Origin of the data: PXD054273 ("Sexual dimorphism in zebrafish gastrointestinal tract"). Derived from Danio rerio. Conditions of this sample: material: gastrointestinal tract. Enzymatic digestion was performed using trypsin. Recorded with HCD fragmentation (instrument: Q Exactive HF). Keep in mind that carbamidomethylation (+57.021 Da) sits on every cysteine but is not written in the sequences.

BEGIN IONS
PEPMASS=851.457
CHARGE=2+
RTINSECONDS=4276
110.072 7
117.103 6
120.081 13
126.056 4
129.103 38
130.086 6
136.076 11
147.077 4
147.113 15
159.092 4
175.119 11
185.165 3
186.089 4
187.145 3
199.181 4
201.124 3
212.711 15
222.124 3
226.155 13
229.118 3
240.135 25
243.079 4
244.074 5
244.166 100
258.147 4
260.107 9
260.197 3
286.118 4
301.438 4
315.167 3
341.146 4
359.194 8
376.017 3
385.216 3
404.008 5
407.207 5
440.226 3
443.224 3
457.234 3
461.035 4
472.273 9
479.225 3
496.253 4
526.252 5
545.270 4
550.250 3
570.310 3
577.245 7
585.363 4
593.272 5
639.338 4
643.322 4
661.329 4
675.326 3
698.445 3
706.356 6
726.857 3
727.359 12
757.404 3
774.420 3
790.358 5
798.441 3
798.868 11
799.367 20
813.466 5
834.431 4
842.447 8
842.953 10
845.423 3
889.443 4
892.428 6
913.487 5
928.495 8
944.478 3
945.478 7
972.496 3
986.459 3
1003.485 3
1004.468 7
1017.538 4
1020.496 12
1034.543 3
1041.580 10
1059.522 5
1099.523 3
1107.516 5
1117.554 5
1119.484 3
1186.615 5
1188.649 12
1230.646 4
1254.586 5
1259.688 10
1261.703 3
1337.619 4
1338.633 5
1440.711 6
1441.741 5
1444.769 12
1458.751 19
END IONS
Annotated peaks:
immonium F: 120.081
y1-H2O: 129.103
y1-NH3: 130.086
y1: 147.113
internal GQ: 186.089
internal LD-CO: 201.124
y2-H2O: 226.155
internal LD: 229.118
b2-H2O: 240.135
y2: 244.166
b2: 258.147
b3: 315.167
y3: 359.194
b4: 443.224
y4: 472.273
b5-H2O: 496.253
y5: 585.363
b6-H2O: 643.322
b6: 661.329
y6: 698.445
b7: 774.420
y7: 813.466
parent-H2O^2: 842.447
parent-NH3^2: 842.953
b8: 889.443
y8: 928.495
b9-H2O: 986.459
b9: 1004.468
y9: 1041.580
b10: 1117.554
y10: 1188.649
b11: 1230.646
y11: 1259.688
b13-NH3: 1441.741
y13: 1444.769
b13: 1458.751
Matches:
1. EKGQAFLDDLILDPK, probability 0.99
Modified residues: none
Elemental formula: C77H124N18O25
Monoisotopic mass: 1700.8985 Da
Matched intensity: 54%
Cleavages seen: 13 of 14
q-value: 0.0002
Protein: Protein leg1b (leg1b, Q4QRF7)
Protein positions: 333-347
Organism: Danio rerio
Measured neutral mass: 1700.899 Da
Residues the ladder does not order: E1-K2